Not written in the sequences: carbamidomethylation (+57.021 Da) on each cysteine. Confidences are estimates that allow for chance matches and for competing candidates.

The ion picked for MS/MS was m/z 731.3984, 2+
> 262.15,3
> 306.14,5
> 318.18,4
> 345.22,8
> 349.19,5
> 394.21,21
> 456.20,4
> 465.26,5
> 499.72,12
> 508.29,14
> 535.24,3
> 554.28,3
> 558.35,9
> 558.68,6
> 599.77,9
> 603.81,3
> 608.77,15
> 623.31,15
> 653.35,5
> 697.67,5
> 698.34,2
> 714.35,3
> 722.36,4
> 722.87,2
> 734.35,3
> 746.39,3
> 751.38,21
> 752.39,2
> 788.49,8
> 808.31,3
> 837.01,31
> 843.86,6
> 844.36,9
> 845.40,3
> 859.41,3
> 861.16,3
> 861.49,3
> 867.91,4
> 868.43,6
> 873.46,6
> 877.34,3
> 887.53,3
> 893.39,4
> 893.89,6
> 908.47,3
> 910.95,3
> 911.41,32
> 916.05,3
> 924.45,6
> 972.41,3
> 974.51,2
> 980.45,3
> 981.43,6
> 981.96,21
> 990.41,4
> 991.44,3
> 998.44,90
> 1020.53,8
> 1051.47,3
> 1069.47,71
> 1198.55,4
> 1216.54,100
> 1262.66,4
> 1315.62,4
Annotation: 873.46 is y9, 1020.53 is y10, 1262.66 is y12, 623.31 is y12-NH3^2
Peptide call: AKEIFSGAAALMPR, possible
Neutral mass: 1460.782 Da

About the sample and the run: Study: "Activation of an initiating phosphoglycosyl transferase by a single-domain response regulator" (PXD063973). The analysed material came from Myxococcus xanthus DK 1622. Sample conditions: strain: DK1622 background; material: cells. The peptides come from proteins digested with trypsin. Note that the data were acquired on Orbitrap Exploris 480 with HCD fragmentation.